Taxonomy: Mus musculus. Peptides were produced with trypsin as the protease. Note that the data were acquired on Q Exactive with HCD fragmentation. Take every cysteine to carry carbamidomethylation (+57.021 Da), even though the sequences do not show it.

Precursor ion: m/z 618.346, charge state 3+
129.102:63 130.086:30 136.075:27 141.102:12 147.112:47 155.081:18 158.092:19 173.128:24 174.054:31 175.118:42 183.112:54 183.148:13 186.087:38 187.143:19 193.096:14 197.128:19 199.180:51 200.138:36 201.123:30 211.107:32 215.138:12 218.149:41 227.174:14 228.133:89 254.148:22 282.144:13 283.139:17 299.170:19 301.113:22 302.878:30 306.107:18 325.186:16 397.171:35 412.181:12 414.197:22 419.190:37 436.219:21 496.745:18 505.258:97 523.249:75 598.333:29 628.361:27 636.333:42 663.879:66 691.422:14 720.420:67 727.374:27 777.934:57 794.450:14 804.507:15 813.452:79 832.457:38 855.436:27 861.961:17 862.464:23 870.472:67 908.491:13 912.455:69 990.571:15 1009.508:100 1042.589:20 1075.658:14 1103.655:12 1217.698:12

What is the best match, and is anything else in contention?
INADIAGRPLPVISW(diox)AK 90%

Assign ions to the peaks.
129.10: y(1)-H2O+
130.09: y(1)-NH3+
147.11: y(1)+
158.09: int. NA-CO
186.09: int. NA
197.13: int. PV
200.14: a(2)+
201.12: y(2)-NH3+
211.11: b(2)-NH3+
218.15: y(2)+
228.13: b(2)+
282.14: b(3)-NH3+
299.17: b(3)+
301.11: int. NAD
306.11: int. SW(diox)
397.17: b(4)-NH3+
414.20: b(4)+
419.19: y(3)-NH3+
436.22: y(3)+
523.25: y(4)+
628.36: y(11)++
636.33: y(5)+
663.88: y(12)++
720.42: y(13)++
777.93: y(14)++
813.45: y(15)++
832.46: y(7)+
861.96: y(16)-NH3++
862.46: y(16)-NH3++ iso1
870.47: y(16)++
908.49: b(9)+
1042.59: y(9)+
1217.70: b(12)+

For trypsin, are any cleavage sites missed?
Zero missed sites.